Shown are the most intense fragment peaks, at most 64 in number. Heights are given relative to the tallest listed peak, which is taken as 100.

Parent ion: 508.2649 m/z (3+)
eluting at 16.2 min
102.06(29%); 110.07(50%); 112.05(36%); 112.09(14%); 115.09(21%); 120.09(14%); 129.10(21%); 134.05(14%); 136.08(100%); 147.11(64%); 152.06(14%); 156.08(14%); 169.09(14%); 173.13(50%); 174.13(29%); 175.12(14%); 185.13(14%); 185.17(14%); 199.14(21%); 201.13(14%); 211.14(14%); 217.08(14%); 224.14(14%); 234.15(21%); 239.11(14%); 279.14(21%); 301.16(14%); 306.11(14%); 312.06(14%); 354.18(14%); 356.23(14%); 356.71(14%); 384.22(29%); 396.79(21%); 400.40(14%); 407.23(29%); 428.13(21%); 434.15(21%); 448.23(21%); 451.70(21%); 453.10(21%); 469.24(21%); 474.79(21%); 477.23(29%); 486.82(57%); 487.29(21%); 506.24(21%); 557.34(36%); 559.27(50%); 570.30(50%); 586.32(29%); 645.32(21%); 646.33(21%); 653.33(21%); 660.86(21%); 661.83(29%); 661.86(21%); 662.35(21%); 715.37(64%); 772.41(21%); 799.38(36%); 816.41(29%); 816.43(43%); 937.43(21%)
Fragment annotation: 147.11 y1 +K; 407.23 y3 +PY; 570.30 y4 +Y; 354.18 y5^2+ +H; 937.43 y7 +ET; 586.32 b6; 715.37 b7 +E; 816.43 b8 +T; 477.23 b9^2+ +H; 129.10 y1-H2O; 799.38 b8-NH3; 102.06 Imm-E; 110.07 Imm-H; 112.09 Imm-R-NH3; 136.08 Imm-Y
Candidate sequences:
1. RGGLTTETHYPYK 0.98
Mods: none | Elemental formula: C68H103N19O21 | Calculated monoisotopic mass: 1521.7576 Da | Precursor error: +10.0 ppm | Share of listed intensity explained: 36% | Backbone bonds with an ion: 6 of 12 | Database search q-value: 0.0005 | Neutral mass: 1521.773 Da | Residues whose order the peaks leave open: R1-T6, P11-Y12

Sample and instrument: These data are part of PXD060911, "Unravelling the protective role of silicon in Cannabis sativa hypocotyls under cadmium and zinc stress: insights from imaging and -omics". This sample is of Cannabis sativa origin. Sample conditions: material: hypocotyl; treatment: cadmium + silicon. Digest: trypsin. These are CID spectra acquired on TripleTOF 6600.